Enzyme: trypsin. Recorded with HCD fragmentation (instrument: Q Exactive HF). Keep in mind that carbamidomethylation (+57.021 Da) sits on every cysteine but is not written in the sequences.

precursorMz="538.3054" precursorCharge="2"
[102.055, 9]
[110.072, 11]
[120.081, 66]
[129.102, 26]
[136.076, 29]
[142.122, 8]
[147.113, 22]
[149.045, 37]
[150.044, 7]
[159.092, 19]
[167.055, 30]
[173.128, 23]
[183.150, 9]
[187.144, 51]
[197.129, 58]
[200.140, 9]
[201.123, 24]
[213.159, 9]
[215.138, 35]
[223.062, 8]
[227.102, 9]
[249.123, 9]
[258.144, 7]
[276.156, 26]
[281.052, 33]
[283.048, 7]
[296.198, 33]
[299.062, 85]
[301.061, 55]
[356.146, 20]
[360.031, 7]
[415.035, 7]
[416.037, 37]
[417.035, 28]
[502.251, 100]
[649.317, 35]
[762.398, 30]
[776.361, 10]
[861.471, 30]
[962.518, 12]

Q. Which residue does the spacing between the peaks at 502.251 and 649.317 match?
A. Gap of 147.066 observed, consistent with residue mass 147.068 for phenylalanine (F).

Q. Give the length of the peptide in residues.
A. It has 9 residues.

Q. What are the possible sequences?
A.
* ITVLFPEEK 0.99

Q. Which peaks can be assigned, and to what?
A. imm. E (102.055), imm. F (120.081), y1-H2O (129.102), y1 (147.113), int. TV-CO (173.128), a2 (187.144), b2-H2O (197.129), int. TV (201.123), int. VL (213.159), b2 (215.138), int. PE (227.102), y2-H2O (258.144), y2 (276.156), b3-H2O (296.198), int. PEE (356.146), y4 (502.251), y5 (649.317), y6 (762.398), y7 (861.471), y8 (962.518)

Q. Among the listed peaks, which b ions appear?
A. b2.